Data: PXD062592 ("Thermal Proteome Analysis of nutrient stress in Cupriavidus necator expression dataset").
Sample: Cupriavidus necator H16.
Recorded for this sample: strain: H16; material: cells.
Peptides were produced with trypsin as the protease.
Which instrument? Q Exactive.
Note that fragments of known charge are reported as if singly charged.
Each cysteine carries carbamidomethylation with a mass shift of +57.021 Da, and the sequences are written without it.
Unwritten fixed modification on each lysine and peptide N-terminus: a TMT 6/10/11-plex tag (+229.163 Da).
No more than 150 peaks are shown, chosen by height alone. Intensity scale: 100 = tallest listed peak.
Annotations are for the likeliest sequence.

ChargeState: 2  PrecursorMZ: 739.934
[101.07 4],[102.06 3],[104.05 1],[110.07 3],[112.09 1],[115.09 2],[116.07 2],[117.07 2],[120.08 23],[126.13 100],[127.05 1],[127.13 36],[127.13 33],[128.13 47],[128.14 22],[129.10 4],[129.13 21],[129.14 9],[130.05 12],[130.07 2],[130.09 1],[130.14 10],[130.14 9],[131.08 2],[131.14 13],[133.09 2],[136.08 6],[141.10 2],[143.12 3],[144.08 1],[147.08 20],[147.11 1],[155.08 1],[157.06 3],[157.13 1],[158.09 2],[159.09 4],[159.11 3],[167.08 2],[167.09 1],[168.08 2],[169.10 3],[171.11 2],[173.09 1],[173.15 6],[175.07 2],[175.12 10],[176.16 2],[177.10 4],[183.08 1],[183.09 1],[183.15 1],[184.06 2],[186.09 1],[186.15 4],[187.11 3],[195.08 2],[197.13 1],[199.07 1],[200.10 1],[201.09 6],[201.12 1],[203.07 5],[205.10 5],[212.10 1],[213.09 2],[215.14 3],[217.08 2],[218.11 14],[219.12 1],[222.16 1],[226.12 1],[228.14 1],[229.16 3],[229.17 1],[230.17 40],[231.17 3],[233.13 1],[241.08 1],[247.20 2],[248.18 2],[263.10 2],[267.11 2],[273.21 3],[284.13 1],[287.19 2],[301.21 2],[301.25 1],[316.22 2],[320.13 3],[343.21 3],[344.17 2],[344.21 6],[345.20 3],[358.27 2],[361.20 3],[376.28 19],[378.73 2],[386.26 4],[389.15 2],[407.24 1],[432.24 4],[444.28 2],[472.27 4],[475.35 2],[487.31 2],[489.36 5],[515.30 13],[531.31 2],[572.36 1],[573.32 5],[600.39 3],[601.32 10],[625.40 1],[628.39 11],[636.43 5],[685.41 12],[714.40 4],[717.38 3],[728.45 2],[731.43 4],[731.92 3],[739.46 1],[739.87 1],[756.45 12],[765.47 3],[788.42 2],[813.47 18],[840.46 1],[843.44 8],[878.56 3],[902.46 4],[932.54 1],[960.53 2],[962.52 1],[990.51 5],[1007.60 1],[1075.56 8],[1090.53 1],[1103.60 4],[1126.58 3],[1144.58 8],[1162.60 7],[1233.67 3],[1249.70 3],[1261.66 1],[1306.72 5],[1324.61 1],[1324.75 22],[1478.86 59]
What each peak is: 376.28 [y1], 489.36 [y2], 636.43 [y3], 765.47 [y4], 878.56 [y5], 1007.60 [y6], 344.21 [b1], 472.27 [b2], 601.32 [b3], 714.40 [b4], 843.44 [b5], 990.51 [b6], 1103.60 [b7], 358.27 [y1-18], 316.22 [a1], 444.28 [a2], 573.32 [a3], 962.52 [a6], 731.43 [precursor-17^2], 1478.86 [precursor], 101.07 [Imm-Q], 102.06 [Imm-E], 120.08 [Imm-F], 230.17 [intact tag], 126.13 [reporter ion], 127.13 [reporter ion], 127.13 [reporter ion], 128.13 [reporter ion], 128.14 [reporter ion], 129.13 [reporter ion], 129.14 [reporter ion], 130.14 [reporter ion], 130.14 [reporter ion], 131.14 [reporter ion], 231.17 [intact tag iso1], 731.92 [precursor-17^2 iso1]
Sequences that fit: {"NQEIEFLK": "near certain"}
PTMs: only the fixed ones; Theoretical neutral mass: 1477.8546 Da; Intensity explained: 58%; Protein: Keratin, type II cytoskeletal 2 epidermal (KRT2, P35908); Protein's organism: Homo sapiens; Neutral mass: 1477.853 Da; Peptide ends: one end was not made by the enzyme; Residues the ladder does not order: none